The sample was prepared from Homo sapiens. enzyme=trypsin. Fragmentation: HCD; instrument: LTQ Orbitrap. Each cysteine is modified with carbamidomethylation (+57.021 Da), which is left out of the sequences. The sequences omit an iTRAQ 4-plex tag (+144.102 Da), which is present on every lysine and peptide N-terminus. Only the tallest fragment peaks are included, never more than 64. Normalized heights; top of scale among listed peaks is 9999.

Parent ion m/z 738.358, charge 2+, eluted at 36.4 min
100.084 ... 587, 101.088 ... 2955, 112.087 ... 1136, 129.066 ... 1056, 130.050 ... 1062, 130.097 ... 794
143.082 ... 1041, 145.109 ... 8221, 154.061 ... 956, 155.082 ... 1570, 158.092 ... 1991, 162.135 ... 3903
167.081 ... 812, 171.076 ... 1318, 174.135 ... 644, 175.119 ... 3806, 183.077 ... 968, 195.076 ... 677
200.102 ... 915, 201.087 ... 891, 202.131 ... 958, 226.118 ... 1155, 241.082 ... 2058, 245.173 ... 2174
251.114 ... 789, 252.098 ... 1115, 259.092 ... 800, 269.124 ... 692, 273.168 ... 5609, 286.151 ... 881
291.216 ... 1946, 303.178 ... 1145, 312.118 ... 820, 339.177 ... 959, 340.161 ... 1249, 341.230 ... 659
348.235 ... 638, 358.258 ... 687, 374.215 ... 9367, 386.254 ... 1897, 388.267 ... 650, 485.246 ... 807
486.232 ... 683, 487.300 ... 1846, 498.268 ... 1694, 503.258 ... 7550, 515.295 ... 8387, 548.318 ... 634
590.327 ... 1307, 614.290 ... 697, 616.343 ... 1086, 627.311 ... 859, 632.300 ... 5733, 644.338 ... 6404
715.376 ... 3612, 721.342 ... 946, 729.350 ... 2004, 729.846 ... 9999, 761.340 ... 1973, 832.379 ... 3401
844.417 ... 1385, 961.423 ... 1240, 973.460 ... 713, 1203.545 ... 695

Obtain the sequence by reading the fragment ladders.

The precursor at m/z 738.358 with charge 2+ has a neutral mass of 1474.701 Da.

We read the y series from the C-terminus, starting from water plus a proton (19.018):
y1 175.119: +156.101 = R
y2 303.178: +128.059 = Q
y3 374.215: +71.037 = A
y4 503.258: +129.043 = E
y5 632.300: +129.042 = E
y6 761.340: +129.040 = E
y7 832.379: +71.039 = A
y8 961.423: +129.044 = E
y10 1203.545: +242.122 = perhaps E + L/I (order unknown)
Delta mass, final y ion to intact peptide (MH+): 272.16 = Q with the terminal +144.10

b ladder (N-terminus first), start = proton (1.007):
b1 273.168: +272.161 = Q with the terminal +144.10
b2 386.254: +113.086 = L/I
b3 515.295: +129.041 = E
b4 644.338: +129.043 = E
b5 715.376: +71.038 = A
b6 844.417: +129.041 = E
b7 973.460: +129.043 = E

The matched peptide reads QLEEAEEEAQR and has a calculated mass of 1474.702 Da. The masses do not tell L from I, so that choice is not read from the ladders.

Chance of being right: 0.99
Ions assigned: 112.087 (imm R-NH3), 145.109 (tag ion), 158.092 (y1-NH3), 175.119 (y1), 183.077 (internal EA-H2O), 200.102 (internal AQ), 201.087 (internal EA), 241.082 (internal EE-H2O), 245.173 (a1), 259.092 (internal EE), 273.168 (b1), 286.151 (y2-NH3), 303.178 (y2), 358.258 (a2), 374.215 (y3), 386.254 (b2), 485.246 (y4-H2O), 486.232 (y4-NH3), 487.300 (a3), 498.268 (b3-NH3), 503.258 (y4), 515.295 (b3), 614.290 (y5-H2O), 616.343 (a4), 627.311 (b4-NH3), 632.300 (y5), 644.338 (b4), 715.376 (b5), 729.350 (precursor-H2O++), 729.846 (precursor-NH3++), 761.340 (y6), 832.379 (y7), 844.417 (b6), 961.423 (y8), 973.460 (b7), 1203.545 (y10)